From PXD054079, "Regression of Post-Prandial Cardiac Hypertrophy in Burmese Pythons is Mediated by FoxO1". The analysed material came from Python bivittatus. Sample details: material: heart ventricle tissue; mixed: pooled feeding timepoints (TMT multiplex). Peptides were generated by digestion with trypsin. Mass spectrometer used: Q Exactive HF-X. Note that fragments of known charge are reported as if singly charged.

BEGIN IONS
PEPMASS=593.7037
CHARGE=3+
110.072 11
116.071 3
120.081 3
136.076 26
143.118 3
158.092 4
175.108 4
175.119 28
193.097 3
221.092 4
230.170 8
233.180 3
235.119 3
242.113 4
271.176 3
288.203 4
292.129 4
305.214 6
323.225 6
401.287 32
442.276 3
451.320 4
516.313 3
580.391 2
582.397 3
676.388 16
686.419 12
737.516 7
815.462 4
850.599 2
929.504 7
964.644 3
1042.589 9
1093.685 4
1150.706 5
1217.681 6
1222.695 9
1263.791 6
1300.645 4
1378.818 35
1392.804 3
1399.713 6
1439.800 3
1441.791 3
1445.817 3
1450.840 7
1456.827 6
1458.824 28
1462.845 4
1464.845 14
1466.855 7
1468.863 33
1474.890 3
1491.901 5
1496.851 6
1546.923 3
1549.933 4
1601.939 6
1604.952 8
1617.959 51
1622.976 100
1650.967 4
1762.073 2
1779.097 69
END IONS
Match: [+304.2071]-K[+304.2071]INEGLDLLR (confidence 99%)
Chemical formula: C67[13C]14H141N17[15N]4O22 | Share of listed intensity explained: 36% | Bond coverage: 9 of 9 | Precursor neutral mass: 1778.089 Da
Identified fragments:
1779.097,precursor
1378.818,b7
401.287,y3
175.119,y1
686.419,y6
1042.589,y9
737.516,b1
929.504,y8
1263.791,b6
305.214,tag ion
1150.706,b5
1491.901,b8
288.203,y2
158.092,y1-NH3
1093.685,b4
815.462,y7
964.644,b3
516.313,y4
271.176,y2-NH3
850.599,b2